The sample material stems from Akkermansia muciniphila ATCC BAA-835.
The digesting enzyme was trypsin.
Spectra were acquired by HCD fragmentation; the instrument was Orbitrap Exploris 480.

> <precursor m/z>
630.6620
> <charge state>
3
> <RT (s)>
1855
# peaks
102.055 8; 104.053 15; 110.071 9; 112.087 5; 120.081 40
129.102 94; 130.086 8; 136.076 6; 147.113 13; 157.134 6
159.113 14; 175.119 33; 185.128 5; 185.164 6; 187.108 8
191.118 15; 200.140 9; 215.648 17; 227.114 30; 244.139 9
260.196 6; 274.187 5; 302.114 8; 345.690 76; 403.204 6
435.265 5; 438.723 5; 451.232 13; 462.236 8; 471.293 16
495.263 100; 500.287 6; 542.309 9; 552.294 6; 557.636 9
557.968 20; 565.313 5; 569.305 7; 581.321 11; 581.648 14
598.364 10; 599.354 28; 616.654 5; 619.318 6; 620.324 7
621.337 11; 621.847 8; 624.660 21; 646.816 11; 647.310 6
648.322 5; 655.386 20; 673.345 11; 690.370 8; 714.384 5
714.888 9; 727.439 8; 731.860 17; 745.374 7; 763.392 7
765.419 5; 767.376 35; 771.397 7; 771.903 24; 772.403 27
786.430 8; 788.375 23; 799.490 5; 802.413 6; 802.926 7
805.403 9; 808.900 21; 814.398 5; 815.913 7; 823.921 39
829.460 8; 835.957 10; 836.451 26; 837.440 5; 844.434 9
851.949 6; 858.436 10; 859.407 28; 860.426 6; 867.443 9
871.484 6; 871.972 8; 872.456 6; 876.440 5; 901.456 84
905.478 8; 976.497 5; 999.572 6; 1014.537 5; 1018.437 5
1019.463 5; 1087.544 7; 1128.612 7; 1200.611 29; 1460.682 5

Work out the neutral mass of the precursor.
1888.964 Da [(m/z − 1.00728) × 3].

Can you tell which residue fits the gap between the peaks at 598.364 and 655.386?
Taking the difference yields 57.022, in agreement with glycine (G), residue mass 57.021.

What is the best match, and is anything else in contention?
{"SRIAGLGMDLADMERVR": 0.99}

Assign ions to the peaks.
Imm-E at 102.055; Imm-M at 104.053; Imm-R-NH3 at 112.087; internal-IA-CO at 157.134; y1 at 175.119; internal-IA at 185.128; y3²⁺ at 215.648; b2-NH3 at 227.114; b2 at 244.139; y2 at 274.187; y5²⁺ at 345.690; y6²⁺ at 403.204; y7²⁺ at 438.723; b9²⁺ at 451.232; y8²⁺ at 495.263; y4-NH3 at 542.309; b6 at 598.364; precursor-H2O³⁺ at 624.660; y11²⁺ at 646.816; b7 at 655.386; y5-NH3 at 673.345; y5 at 690.370; y13²⁺ at 731.860; y14²⁺ at 767.376; b8 at 786.430; y6-NH3 at 788.375; y6 at 805.403; b15²⁺ at 808.900; y15²⁺ at 823.921; b16²⁺ at 858.436; y7-NH3 at 859.407; y7 at 876.440; b9 at 901.456; b10 at 1014.537; b12 at 1200.611; b14 at 1460.682

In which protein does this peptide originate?
Holo-[acyl-carrier-protein] synthase (acpS, B2URE8), residues 2 to 18.